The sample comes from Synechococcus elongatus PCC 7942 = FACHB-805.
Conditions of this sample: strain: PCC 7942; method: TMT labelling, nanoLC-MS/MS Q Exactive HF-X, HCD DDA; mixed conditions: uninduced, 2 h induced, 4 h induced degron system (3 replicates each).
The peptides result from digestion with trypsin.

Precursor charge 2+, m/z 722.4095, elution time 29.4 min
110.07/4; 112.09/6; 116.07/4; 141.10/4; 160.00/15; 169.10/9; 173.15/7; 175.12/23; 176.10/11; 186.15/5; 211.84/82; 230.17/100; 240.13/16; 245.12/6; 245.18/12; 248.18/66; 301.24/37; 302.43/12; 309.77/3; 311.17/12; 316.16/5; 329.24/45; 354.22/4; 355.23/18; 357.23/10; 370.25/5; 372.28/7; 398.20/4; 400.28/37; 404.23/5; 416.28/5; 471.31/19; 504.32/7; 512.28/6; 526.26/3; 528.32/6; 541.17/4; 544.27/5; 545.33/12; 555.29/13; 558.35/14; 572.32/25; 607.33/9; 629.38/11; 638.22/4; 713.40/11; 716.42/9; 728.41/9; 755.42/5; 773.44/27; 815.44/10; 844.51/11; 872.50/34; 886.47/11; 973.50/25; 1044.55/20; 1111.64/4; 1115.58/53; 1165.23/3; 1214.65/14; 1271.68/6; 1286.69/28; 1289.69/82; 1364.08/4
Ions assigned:
y1: 175.12
y4: 404.23
y6: 572.32
y8: 728.41
y9: 815.44
y10: 886.47
y11: 973.50
y12: 1044.55
y13: 1115.58
b1: 329.24
b2: 400.28
b3: 471.31
b4: 558.35
b5: 629.38
b6: 716.42
b7: 773.44
b8: 872.50
b11: 1111.64
y2-NH3: 245.12
y3-NH3: 316.16
y6-NH3: 555.29
b7-H2O: 755.42
a1: 301.24
a2: 372.28
a8: 844.51
p-H2O^2: 713.40
int PA-CO: 141.10
int PA: 169.10
int PAA: 240.13
int PAAA: 311.17
int PAAAS: 398.20
Imm-R-NH3: 112.09
tag ion: 230.17
Best match: [+229.1629]-VAASASGVPAAASR
Confidence in the match: almost certain, 99%
PTMs: a TMT 6/10/11-plex tag on the N-terminus; Chemical formula: C58[13C]4H107N18[15N]O20; Calculated mass: 1442.8044 Da; Backbone bonds with an ion: 11 of 13; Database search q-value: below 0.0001; Order taken from the database: P9-A10, A12-S13